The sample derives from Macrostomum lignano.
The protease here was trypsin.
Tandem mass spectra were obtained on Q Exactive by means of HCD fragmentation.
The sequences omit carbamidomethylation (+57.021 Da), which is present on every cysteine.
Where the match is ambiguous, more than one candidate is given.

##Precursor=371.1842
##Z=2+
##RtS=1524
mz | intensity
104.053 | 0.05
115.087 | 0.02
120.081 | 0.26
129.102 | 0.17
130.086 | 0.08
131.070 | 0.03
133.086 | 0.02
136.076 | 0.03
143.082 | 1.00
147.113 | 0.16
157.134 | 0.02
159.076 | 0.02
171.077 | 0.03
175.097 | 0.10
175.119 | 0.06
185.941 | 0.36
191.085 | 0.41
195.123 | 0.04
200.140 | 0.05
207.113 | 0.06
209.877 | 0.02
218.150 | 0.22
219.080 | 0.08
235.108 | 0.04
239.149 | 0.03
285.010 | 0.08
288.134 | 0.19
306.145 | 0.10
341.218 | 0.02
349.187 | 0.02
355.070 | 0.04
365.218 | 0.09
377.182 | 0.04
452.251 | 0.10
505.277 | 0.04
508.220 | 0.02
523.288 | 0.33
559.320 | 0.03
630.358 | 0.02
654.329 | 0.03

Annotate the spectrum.
- y1 +K, 147.113
- y2 +A, 218.150
- y3 +F, 365.218
- y4 +S, 452.251
- y5 +A, 523.288
- y6 +M, 654.329
- b2 +SM, 219.080
- y1-H2O, 129.102
- y1-NH3, 130.086
- y2-H2O, 200.140
- y5-H2O, 505.277
- a2, 191.085
- internal AS, 159.076
- internal SF-CO, 207.113
- internal SF, 235.108
- internal ASF-H2O, 288.134
- internal ASF, 306.145
- internal ASFA, 377.182
- immonium M, 104.053
- immonium F, 120.081

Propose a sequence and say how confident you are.
SMASFAK
Confidence: 0.99

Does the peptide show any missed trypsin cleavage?
Count: 0.

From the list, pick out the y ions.
y1, y2, y3, y4, y5 and y6.